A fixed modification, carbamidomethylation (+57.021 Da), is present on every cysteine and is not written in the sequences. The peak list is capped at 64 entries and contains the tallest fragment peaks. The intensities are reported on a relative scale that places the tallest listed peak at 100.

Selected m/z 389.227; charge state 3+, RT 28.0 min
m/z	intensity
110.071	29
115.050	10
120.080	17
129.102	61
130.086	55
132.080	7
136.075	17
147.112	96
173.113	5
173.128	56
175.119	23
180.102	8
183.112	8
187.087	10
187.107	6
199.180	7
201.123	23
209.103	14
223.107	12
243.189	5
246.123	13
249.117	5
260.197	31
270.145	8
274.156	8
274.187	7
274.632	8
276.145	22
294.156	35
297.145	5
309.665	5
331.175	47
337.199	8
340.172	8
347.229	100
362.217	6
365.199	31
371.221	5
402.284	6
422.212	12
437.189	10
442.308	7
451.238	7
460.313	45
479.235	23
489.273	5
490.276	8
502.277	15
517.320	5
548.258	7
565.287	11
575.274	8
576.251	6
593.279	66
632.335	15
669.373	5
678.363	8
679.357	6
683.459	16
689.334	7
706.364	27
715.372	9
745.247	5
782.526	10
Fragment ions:
147.11: y1 +K
260.20: y2 +L
347.23: y3 +S
460.31: y4 +I
337.20: y10³⁺
294.16: b3 +GVH
422.21: b5 +AG
479.24: b6 +G
593.28: b7 +N
297.15: b7²⁺
706.36: b8 +L
130.09: y1-NH3
276.15: b3-H2O
576.25: b7-NH3
689.33: b8-NH3
129.10: a2
451.24: a6
565.29: a7
678.36: a8
115.05: internal GG
173.13: internal IS-CO
183.11: internal IS-H2O
201.12: internal IS
209.10: internal HA
110.07: imm H
Proposed peptides:
1) GVHAGGNLISLK [99%]
PTMs: none
Monoisotopic mass: 1164.6615 Da
Matched intensity: 65%
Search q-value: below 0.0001
Taxon: Saccharomyces cerevisiae
Observed mass: 1164.659 Da

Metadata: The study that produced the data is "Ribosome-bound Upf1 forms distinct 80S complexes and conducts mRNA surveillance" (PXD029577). The sample under study is from Saccharomyces cerevisiae. The study asks when and how the nonsense-mediated mRNA decay factors Upf1, Upf2 and Upf3 associate with ribosomes in yeast. FLAG-tagged wild-type and mutant Upf proteins were immunopurified with their bound ribosomes, and the input and immunopurified ribosome fractions were analysed by mass spectrometry. Biological triplicates of each strain were measured in technical triplicate. Sample details: method: Orbitrap Fusion Lumos, C-terminal FLAG tag dataset. Digestion protease: trypsin.